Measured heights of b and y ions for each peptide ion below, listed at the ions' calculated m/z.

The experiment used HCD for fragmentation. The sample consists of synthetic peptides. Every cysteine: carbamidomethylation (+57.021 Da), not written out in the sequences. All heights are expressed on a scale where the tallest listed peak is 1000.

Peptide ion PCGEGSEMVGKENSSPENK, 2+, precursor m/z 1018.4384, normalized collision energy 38
1) 1319.626 | 83 = y12
2) 1188.585 | 187 = y11
3) 1089.517 | 588 = y10
4) 1004.381 | 42 = b10
5) 969.912 | 137 = y18(2+)
6) 947.360 | 166 = b9
7) 904.401 | 226 = y8
8) 848.291 | 228 = b8
9) 775.358 | 133 = y7
10) 717.251 | 220 = b7
11) 661.315 | 163 = y6
12) 588.208 | 48 = b6
13) 574.283 | 188 = y5
14) 501.176 | 51 = b5
15) 487.251 | 1000 = y4
16) 444.155 | 346 = b4
17) 315.112 | 344 = b3
18) 261.156 | 546 = y2
19) 258.091 | 682 = b2
20) 147.113 | 37 = y1

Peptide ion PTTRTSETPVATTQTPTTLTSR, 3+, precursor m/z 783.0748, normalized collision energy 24
1) 1277.670 | 62 = y12
2) 1242.632 | 61 = b12
3) 1206.632 | 101 = y11
4) 1141.585 | 169 = b11
5) 1105.585 | 105 = y10
6) 1070.548 | 176 = b10
7) 1004.537 | 295 = y9
8) 876.479 | 533 = y8
9) 874.427 | 224 = b8
10) 786.897 | 290 = b15(2+)
11) 775.431 | 1000 = y7
12) 736.373 | 172 = b14(2+)
13) 672.344 | 107 = b13(2+)
14) 621.820 | 139 = b12(2+)
15) 571.296 | 311 = b11(2+)
16) 553.296 | 64 = y10(2+)
17) 535.777 | 268 = b10(2+)
18) 486.243 | 135 = b9(2+)
19) 438.743 | 61 = y8(2+)
20) 388.219 | 130 = y7(2+)
21) 363.199 | 71 = y3
22) 199.108 | 35 = b2
23) 175.119 | 34 = y1

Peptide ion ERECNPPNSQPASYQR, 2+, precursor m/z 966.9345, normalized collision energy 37
1) 1518.675 | 172 = y13
2) 1244.602 | 1000 = y11
3) 1212.506 | 402 = b10
4) 1147.549 | 323 = y10
5) 902.413 | 352 = y15(2+)
6) 721.363 | 378 = y6
7) 689.267 | 640 = b5
8) 622.805 | 163 = y11(2+)
9) 286.151 | 309 = b2
10) 175.119 | 289 = y1

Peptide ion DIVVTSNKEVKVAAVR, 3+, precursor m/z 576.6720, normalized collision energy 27
1) 1200.706 | 5 = y11
2) 1113.674 | 5 = y10
3) 1085.584 | 18 = b10
4) 999.631 | 8 = y9
5) 986.515 | 34 = b9
6) 871.536 | 37 = y8
7) 857.473 | 8 = b8
8) 750.449 | 810 = y14(2+)
9) 742.493 | 30 = y7
10) 700.915 | 1000 = y13(2+)
11) 692.396 | 51 = b13(2+)
12) 656.877 | 19 = b12(2+)
13) 651.380 | 904 = y12(2+)
14) 643.425 | 55 = y6
15) 600.857 | 228 = y11(2+)
16) 557.341 | 52 = y10(2+)
17) 528.303 | 19 = b5
18) 515.330 | 139 = y5
19) 500.319 | 22 = y9(2+)
20) 436.272 | 6 = y8(2+)
21) 429.240 | 6 = b8(2+)
22) 427.255 | 59 = b4
23) 416.262 | 97 = y4
24) 371.750 | 96 = y7(2+)
25) 345.224 | 24 = y3
26) 328.187 | 354 = b3
27) 322.216 | 33 = y6(2+)
28) 274.187 | 8 = y2
29) 258.169 | 5 = y5(2+)
30) 229.118 | 533 = b2
31) 175.119 | 36 = y1